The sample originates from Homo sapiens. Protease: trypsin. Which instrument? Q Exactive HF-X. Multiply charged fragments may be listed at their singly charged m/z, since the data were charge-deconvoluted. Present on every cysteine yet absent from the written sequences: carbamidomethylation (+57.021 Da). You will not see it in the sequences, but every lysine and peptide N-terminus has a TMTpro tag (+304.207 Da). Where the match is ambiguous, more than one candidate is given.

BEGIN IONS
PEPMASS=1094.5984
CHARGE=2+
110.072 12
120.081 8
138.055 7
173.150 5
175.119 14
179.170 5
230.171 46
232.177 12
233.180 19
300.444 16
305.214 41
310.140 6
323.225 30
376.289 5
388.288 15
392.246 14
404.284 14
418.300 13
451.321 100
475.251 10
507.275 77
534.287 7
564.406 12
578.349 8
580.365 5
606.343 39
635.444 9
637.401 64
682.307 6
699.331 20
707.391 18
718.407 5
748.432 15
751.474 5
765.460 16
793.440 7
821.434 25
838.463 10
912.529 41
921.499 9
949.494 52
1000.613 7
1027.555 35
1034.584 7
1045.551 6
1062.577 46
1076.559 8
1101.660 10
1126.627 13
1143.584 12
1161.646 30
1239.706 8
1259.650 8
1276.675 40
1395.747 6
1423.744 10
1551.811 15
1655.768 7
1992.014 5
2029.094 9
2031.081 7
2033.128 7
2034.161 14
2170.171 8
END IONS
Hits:
1) SDVTNQLVDFQWK 0.99
PTMs: only the fixed ones | Molecular formula: C87[13C]14H156N20[15N]4O29 | Precursor mass error: +0.1 ppm | Backbone bonds with an ion: 12 of 12 | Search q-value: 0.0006 | Protein: COMM domain-containing protein 6 (COMMD6, Q7Z4G1) | Location: 13-25 | Protein's organism: Homo sapiens
What each peak is:
| m/z | ion |
|---|---|
| 451.321 | y1 |
| 637.401 | y2 |
| 765.460 | y3 |
| 912.529 | y4 |
| 1027.555 | y5 |
| 1126.627 | y6 |
| 1239.706 | y7 |
| 392.246 | b1 |
| 507.275 | b2 |
| 606.343 | b3 |
| 707.391 | b4 |
| 821.434 | b5 |
| 949.494 | b6 |
| 1062.577 | b7 |
| 1161.646 | b8 |
| 1276.675 | b9 |
| 1423.744 | b10 |
| 1551.811 | b11 |
| 748.432 | y3-NH3 |
| 1045.551 | b7-NH3 |
| 1259.650 | b9-NH3 |
| 578.349 | a3 |
| 793.440 | a5 |
| 921.499 | a6 |
| 1034.584 | a7 |
| 1395.747 | a10 |
| 120.081 | imm F |
| 305.214 | tag ion |